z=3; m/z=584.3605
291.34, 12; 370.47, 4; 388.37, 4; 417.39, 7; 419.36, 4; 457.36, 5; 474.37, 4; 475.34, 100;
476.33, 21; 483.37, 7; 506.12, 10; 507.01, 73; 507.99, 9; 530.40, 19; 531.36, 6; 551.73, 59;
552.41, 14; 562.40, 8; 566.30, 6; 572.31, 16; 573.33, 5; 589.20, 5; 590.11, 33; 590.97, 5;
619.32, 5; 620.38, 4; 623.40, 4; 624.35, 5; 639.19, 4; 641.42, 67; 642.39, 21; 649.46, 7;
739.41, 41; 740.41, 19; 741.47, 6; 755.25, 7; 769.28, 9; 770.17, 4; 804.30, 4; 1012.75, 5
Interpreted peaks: 291.34 is y1+; 370.47 is y5++; 417.39 is b1+; 475.34 is y3+; 476.33 is y3+ M+1; 506.12 is y6++; 507.01 is b5++; 530.40 is b2+; 531.36 is b2+ M+1; 551.73 is p-H3PO4+++; 562.40 is y8-H3PO4++; 590.11 is b7-H3PO4++; 624.35 is y4-H2O+; 641.42 is y5-H3PO4+; 642.39 is y4+; 739.41 is y5+; 740.41 is y5+ M+1; 1012.75 is b5+
Proposed sequence: [iTRAQ4plex]-K[iTRAQ4plex]IPLK[iTRAQ4plex]PS[Phospho]PSK[iTRAQ4plex]
How sure: confident, 98%
Theoretical neutral mass: 1750.0605 Da
Share of listed intensity explained: 79%
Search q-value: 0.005
Measured neutral mass: 1750.060 Da
Order not fixed by the main ion series: P3-L4, P8-S9

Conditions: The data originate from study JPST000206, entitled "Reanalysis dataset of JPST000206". Sampled organism(s): Homo sapiens. Recorded for this sample: strain: HCT116; material: cells; extract: IMAC phosphopeptide enrichment; itraq mix: metastatic clone (116, 117) and non-metastatic parent clone (114, 115). The protease used was trypsin. Acquisition was done on LTQ Orbitrap Velos. The fragment scans are low resolution (about ±0.5 m/z).